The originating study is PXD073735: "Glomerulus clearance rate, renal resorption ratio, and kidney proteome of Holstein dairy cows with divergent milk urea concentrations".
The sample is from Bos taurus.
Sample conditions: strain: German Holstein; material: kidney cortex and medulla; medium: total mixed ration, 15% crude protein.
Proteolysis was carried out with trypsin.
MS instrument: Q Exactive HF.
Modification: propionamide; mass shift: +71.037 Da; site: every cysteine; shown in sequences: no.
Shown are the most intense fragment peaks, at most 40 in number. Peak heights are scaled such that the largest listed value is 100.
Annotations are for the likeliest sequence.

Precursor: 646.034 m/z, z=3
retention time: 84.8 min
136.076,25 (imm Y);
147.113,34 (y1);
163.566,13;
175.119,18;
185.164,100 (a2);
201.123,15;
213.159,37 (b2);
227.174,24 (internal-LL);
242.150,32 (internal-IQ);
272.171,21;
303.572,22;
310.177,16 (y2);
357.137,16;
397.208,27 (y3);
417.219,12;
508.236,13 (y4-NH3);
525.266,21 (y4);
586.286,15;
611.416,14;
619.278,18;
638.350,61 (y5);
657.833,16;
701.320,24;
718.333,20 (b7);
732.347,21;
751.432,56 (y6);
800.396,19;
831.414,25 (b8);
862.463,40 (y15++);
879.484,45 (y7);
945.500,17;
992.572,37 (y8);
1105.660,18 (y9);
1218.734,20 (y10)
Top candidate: VIMDSTALLIQLLQSYK, secure, 99%
PTMs: none; Molecular formula: C88H150N20O26S; Matched intensity: 71%; Cleavages seen: 11 of 16; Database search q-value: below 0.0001; Organism: Bos taurus; Residues the ladder does not order: V1-I2, M3-A7